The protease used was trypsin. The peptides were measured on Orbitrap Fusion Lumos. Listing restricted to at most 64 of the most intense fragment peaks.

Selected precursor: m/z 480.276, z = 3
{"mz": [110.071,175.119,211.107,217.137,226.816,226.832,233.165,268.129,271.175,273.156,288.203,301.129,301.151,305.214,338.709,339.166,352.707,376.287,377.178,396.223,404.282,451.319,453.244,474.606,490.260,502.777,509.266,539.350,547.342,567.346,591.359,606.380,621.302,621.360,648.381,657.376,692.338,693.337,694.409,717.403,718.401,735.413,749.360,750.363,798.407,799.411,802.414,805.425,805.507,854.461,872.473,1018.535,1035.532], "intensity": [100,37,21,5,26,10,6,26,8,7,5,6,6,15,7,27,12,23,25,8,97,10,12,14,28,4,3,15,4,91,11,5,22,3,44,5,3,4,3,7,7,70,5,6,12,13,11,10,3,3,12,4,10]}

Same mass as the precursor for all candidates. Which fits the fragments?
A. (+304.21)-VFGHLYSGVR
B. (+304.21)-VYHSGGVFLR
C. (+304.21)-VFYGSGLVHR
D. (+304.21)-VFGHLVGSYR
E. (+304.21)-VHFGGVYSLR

Answer: B

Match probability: 0.99
What each peak is: 110.071 = H immonium; 175.119 = y(1); 271.175 = y(2)-NH3; 288.203 = y(2); 301.129 = YH internal; 301.151 = SGGV internal; 305.214 = tag ion; 352.707 = b(3)^2+; 376.287 = a(1); 396.223 = b(4)^2+; 404.282 = b(1); 453.244 = b(6)^2+; 502.777 = b(7)^2+; 509.266 = y(9)-H2O^2+; 539.350 = a(2); 567.346 = b(2); 591.359 = y(5); 648.381 = y(6); 717.403 = y(7)-H2O; 735.413 = y(7); 854.461 = y(8)-H2O; 872.473 = y(8); 1035.532 = y(9)